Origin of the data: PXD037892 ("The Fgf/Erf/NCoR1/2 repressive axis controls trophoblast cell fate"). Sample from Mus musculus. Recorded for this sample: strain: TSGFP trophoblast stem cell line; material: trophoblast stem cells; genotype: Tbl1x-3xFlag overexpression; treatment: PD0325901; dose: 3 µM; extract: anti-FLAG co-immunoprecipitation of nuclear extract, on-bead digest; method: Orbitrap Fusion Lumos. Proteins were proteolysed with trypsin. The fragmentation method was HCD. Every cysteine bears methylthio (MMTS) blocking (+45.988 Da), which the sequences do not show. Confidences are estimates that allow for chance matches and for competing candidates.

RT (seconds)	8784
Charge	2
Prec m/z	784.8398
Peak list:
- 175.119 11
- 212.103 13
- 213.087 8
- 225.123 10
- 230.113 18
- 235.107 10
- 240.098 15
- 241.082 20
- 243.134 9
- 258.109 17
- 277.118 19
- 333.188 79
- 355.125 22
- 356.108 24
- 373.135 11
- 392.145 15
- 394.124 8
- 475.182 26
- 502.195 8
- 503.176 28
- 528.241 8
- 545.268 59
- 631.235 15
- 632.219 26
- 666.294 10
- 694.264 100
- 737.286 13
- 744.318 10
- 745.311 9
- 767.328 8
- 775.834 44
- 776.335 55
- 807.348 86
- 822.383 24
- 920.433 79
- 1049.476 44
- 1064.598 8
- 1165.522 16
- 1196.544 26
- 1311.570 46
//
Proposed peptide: QEDFELLCPDGTR, probability 99%
Modified residues: only the fixed ones; Chemical formula: C65H101N17O24S2; Precursor error: +0.2 ppm; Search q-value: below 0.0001; Neutral mass: 1567.665 Da; Stretches of unproven order: Q1-E2, P9-D10, G11-T12
Fragment matches:
- 175.12: y1
- 333.19: y3
- 545.27: y5
- 694.26: y6
- 807.35: y7
- 920.43: y8
- 1049.48: y9
- 1196.54: y10
- 1311.57: y11
- 258.11: b2
- 373.14: b3
- 528.24: y5-NH3
- 240.10: b2-H2O
- 241.08: b2-NH3
- 355.13: b3-H2O
- 356.11: b3-NH3
- 502.20: b4-H2O
- 503.18: b4-NH3
- 631.24: b5-H2O
- 632.22: b5-NH3
- 744.32: b6-H2O
- 745.31: b6-NH3
- 230.11: a2
- 775.83: precursor-H2O^2
- 213.09: int. PD
- 225.12: int. EL-H2O
- 243.13: int. EL
- 277.12: int. FE
- 392.15: int. EDF
- 776.34: precursor-H2O^2 isotope